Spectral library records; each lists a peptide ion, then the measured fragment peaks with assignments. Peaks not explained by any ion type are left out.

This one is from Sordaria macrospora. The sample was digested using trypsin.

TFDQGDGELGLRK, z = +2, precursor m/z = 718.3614
```text
101.070   6 <imm Q>
120.081   10 <imm F>
129.102   2 <y1-H2O>
147.113   3 <y1>
221.128   100 <a2>
244.093   8 <int DQ>
249.124   29 <b2>
263.102   5 <int FD>
301.113   2 <int DQG>
303.213   5 <y2>
346.140   2 <b3-H2O>
364.150   15 <b3>
416.141   4 <int DQGD>
416.298   2 <y3>
456.293   1 <y4-NH3>
473.319   17 <y4>
492.208   1 <b4>
527.789   2 <y10-H2O++>
528.279   10 <y10-NH3++>
536.790   5 <y10++>
549.231   1 <b5>
586.404   18 <y5>
594.304   9 <y11++>
664.253   1 <b6>
667.842   4 <y12++>
715.442   6 <y6>
772.467   46 <y7>
850.327   1 <b8>
887.495   16 <y8>
926.498   4 <y9-H2O>
944.516   60 <y9>
1054.567   3 <y10-H2O>
1055.545   11 <y10-NH3>
1072.569   23 <y10>
1169.589   3 <y11-H2O>
1170.571   5 <y11-NH3>
1187.601   57 <y11>
```
Chance of being right: 99%

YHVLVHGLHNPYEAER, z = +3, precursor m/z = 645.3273
```text
136.074   7 <imm Y>
175.119   12 <y1>
185.165   3 <int VL-CO>
195.088   3 <int HG>
209.140   8 <int HV-CO>
213.160   4 <int VL>
237.134   9 <int HV>
252.109   7 <int HN>
273.135   20 <a2>
294.156   2 <int VHG>
301.129   100 <b2>
308.171   5 <int HGL>
350.218   6 <int HVL>
375.201   11 <y3>
382.680   3 <y6++>
400.198   35 <b3>
403.719   3 <b7++>
407.241   6 <int LVHG>
422.214   3 <int GLHN>
449.288   4 <int HVLV>
504.248   6 <y4>
513.282   7 <b4>
585.813   4 <b10++>
612.348   6 <b5>
667.304   9 <y5>
711.346   5 <y12++>
764.358   90 <y6>
767.887   8 <y13++>
806.431   3 <b7>
817.429   9 <y14++>
861.376   7 <y7-NH3>
878.399   43 <y7>
919.523   6 <b8>
1015.463   39 <y8>
1128.538   7 <y9>
1185.570   37 <y10>
1322.615   48 <y11>
1753.873   3 <y15-NH3>
```
Chance of being right: 99%

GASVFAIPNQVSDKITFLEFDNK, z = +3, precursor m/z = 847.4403
```text
187.107   1 <int SV>
191.118   1 <int FA-CO>
198.088   11 <b3-H2O>
212.103   4 <int PN>
216.098   9 <b3>
219.113   6 <int FA>
244.128   1 <y2-NH3>
247.144   3 <int VF>
261.156   11 <y2>
287.172   5 <a4>
297.155   12 <b4-H2O>
315.166   4 <b4>
318.180   2 <int VFA>
332.197   1 <int FAI>
334.174   3 <int SVF>
340.161   10 <int PNQ>
376.182   4 <y3>
405.212   2 <int ASVF>
439.227   6 <int PNQV>
444.225   6 <b5-H2O>
515.259   4 <b6-H2O>
523.252   8 <y4>
628.339   2 <b7-H2O>
641.285   4 <int PNQVSD>
652.294   7 <y5>
765.380   5 <y6>
912.449   4 <y7>
1004.515   2 <y17++>
1013.491   12 <y8>
1113.568   1 <y19++>
1126.556   3 <y9>
1197.586   1 <b22++>
1254.656   5 <y10>
1369.688   1 <y11>
1456.732   10 <y12>
1555.785   2 <y13>
1556.776   3 <y13 isotope>
1877.920   11 <y16-NH3>
1894.954   100 <y16>
```
Chance of being right: 99%

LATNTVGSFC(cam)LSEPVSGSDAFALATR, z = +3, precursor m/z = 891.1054
```text
185.128   2 <b2>
197.128   10 <int PV>
216.098   2 <int TN>
266.150   2 <int PVS-H2O>
274.123   2 <int C(cam)L>
276.167   4 <y2>
284.160   7 <int PVS>
308.106   2 <int FC(cam)>
343.143   3 <int C(cam)LS-H2O>
347.203   9 <y3>
361.152   2 <int C(cam)LS>
400.217   2 <b4>
460.287   7 <y4>
483.256   3 <b5-H2O>
490.199   3 <int C(cam)LSE>
501.268   3 <b5>
531.325   10 <y5>
543.244   4 <int PVSGSD>
582.325   6 <b6-H2O>
600.335   5 <b6>
678.394   14 <y6>
726.380   2 <b8-H2O>
727.369   3 <b8-NH3>
749.432   20 <y7>
864.458   12 <y8>
873.439   5 <b9-H2O>
951.489   13 <y9>
990.496   2 <y10-H2O>
1008.511   44 <y10>
1034.469   3 <b10-NH3>
1051.484   7 <b10>
1077.530   7 <y11-H2O>
1095.543   92 <y11>
1146.554   3 <b11-H2O>
1194.612   15 <y12>
1233.591   3 <b12-H2O>
1273.650   7 <y13-H2O>
1291.667   100 <y13>
1362.641   2 <b13-H2O>
1363.632   4 <b13-NH3>
1380.648   3 <b13>
1420.709   5 <y14>
1507.744   3 <y15>
1508.735   5 <y15 isotope>
```
Chance of being right: 99%